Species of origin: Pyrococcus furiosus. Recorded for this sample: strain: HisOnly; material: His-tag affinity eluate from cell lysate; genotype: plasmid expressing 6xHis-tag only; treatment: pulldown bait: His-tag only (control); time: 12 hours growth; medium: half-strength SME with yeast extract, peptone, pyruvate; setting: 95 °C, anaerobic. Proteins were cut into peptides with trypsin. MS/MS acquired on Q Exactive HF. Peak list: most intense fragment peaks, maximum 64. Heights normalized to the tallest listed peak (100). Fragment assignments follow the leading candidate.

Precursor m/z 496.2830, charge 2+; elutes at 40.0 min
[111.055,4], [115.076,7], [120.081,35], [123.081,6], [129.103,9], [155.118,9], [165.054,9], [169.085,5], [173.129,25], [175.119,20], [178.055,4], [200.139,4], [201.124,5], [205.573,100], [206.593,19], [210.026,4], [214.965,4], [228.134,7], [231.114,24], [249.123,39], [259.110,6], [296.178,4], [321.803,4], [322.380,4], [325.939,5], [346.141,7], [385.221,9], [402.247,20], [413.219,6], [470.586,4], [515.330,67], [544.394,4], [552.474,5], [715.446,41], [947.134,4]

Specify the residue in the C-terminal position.
It is arginine (R).

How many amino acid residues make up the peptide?
Residue count: 8.

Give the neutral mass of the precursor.
From (m/z − 1.00728) × 2 we get 990.551 Da.

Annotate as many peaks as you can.
| m/z | ion |
|---|---|
| 175.12 | y1 +R |
| 402.25 | y3 +NI |
| 515.33 | y4 +I |
| 715.45 | y6 +SI |
| 385.22 | y3-NH3 |
| 259.11 | b2-H2O |
| 346.14 | b3-H2O |
| 249.12 | a2 |
| 173.13 | internal SI-CO |
| 200.14 | internal IN-CO |
| 201.12 | internal SI |
| 228.13 | internal IN |
| 120.08 | F immonium |

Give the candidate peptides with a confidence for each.
EFSIINIR
Estimated confidence: fairly confident
Runners-up: -

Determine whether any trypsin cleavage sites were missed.
None.

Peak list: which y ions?
y1, y3, y4 and y6.